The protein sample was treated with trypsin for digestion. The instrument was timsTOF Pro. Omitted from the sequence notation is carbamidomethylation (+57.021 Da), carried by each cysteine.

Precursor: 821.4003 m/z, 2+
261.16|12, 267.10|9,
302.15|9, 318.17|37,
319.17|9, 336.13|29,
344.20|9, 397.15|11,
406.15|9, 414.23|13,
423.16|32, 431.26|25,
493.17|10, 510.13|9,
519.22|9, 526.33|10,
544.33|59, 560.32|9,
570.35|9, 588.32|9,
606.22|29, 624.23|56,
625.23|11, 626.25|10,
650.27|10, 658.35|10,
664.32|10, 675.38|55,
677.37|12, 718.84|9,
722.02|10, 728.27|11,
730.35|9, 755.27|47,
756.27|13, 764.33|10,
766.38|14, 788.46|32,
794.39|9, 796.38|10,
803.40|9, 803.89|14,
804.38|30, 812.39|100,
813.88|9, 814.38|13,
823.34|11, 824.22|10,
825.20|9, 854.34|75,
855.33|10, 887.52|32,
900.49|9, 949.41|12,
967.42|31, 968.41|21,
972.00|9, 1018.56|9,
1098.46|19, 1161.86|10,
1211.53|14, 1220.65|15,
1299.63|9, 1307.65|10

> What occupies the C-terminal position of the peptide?
Lysine, i.e. K.

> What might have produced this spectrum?
[Gln->pyro-Glu]-QHSSSNMVIMLIGNK, probability 99%

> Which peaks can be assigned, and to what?
261.16 y(2)+ | 318.17 y(3)+ | 336.13 b(3)+ | 414.23 y(4)-NH3+ | 423.16 b(4)+ | 431.26 y(4)+ | 493.17 b(5)-NH3+ | 544.33 y(5)+ | 606.22 b(6)-H2O+ | 624.23 b(6)+ | 658.35 y(6)-NH3+ | 675.38 y(6)+ | 755.27 b(7)+ | 788.46 y(7)+ | 812.39 p-H2O++ | 854.34 b(8)+ | 887.52 y(8)+ | 949.41 b(9)-H2O+ | 967.42 b(9)+ | 1018.56 y(9)+ | 1098.46 b(10)+ | 1211.53 b(11)+

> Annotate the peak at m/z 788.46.
The signal at m/z 788.46 corresponds to y(7)+, namely the last 7 residues (IMLIGNK), charge 1+.

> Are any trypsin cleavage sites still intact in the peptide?
Missed cleavages: none.

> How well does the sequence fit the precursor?
A theoretical m/z of 821.4080 puts the error at -9.4 ppm.